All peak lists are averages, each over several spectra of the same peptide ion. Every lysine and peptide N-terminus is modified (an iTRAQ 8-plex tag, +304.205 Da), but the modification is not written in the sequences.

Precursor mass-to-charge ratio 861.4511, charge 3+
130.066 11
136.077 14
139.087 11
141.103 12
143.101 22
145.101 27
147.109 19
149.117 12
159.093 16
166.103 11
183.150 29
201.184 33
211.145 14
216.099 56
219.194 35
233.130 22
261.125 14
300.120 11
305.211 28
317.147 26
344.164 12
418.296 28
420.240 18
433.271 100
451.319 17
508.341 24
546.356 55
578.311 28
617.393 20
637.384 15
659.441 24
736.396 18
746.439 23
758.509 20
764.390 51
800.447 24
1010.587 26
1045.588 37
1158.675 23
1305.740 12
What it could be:
- DSAWVPYTNFSPIYEGK (near certain)
Modifications: only the fixed ones; Molecular formula: C107[13C]14H176N26[15N]2O34; Calculated mass: 2581.3314 Da; Explained intensity: 28%; Protein: Inducible lysine decarboxylase (cadA, P0A9H3); Residues: 330-346; Stretches of unproven order: S2-A3, V5-S11, P12-I13
Peak labels:
130.066 11 ?
136.077 14 Y immonium
139.087 11 ?
141.103 12 ?
143.101 22 ?
145.101 27 ?
147.109 19 ?
149.117 12 ?
159.093 16 W immonium
166.103 11 ?
183.150 29 ?
201.184 33 ?
211.145 14 ?
216.099 56 ?
219.194 35 ?
233.130 22 ?
261.125 14 ?
300.120 11 ?
305.211 28 whole tag
317.147 26 ?
344.164 12 ?
418.296 28 ?
420.240 18 b1
433.271 100 ?
451.319 17 y1
508.341 24 y2
546.356 55 ?
578.311 28 b3
617.393 20 ?
637.384 15 y3
659.441 24 ?
736.396 18 a4
746.439 23 ?
758.509 20 ?
764.390 51 b4
800.447 24 y4
1010.587 26 y6
1045.588 37 ?
1158.675 23 ?
1305.740 12 ?

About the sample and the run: Organism of origin: Escherichia coli. Ions fragmented via HCD.